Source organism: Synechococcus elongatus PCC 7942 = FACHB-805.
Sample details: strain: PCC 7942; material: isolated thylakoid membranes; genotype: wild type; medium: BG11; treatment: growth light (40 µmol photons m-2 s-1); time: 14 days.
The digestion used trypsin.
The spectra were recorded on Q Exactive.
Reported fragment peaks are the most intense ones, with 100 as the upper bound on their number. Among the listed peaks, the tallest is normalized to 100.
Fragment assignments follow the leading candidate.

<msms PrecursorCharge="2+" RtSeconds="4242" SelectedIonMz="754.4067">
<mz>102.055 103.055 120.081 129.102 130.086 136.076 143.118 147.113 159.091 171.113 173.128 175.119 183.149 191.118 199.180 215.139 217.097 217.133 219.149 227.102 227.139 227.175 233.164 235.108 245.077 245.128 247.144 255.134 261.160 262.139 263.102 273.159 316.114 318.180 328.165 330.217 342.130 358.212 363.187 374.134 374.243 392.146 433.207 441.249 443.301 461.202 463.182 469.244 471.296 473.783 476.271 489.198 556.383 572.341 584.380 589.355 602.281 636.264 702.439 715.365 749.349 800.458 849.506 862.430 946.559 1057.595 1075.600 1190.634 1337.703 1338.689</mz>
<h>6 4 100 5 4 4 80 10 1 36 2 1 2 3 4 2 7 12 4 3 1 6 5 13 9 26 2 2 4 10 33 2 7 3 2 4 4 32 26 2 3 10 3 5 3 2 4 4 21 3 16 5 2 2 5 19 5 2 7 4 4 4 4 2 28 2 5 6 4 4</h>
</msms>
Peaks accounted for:
147.113 → y1
262.139 → y2
363.187 → y3
476.271 → y4
589.355 → y5
702.439 → y6
849.506 → y7
946.559 → y8
473.783 → y8^2
1075.600 → y9
1190.634 → y10
1337.703 → y11
171.113 → b2
318.180 → b3
433.207 → b4
129.102 → y1-H2O
130.086 → y1-NH3
1057.595 → y9-H2O
143.118 → a2
199.180 → IL-CO internal
215.139 → IT internal
217.133 → PF-CO internal
219.149 → VF-CO internal
227.102 → EP internal
227.175 → IL internal
233.164 → FI-CO internal
235.108 → FD-CO internal
245.077 → DE internal
245.128 → PF internal
247.144 → VF internal
261.160 → FI internal
263.102 → FD internal
342.130 → DEP internal
358.212 → PFI internal
374.134 → FDE-H2O internal
374.243 → FIL internal
392.146 → FDE internal
471.296 → PFIL internal
489.198 → FDEP internal
584.380 → PFILI internal
102.055 → Imm-E
120.081 → Imm-F
Best match: AVFDEPFILITDK
Reliability: very strong, 99%
Other candidates: none
Modifications: none; Molecular formula: C72H110N14O21; Precursor mass error: +1.2 ppm; Bonds covered: 11 of 12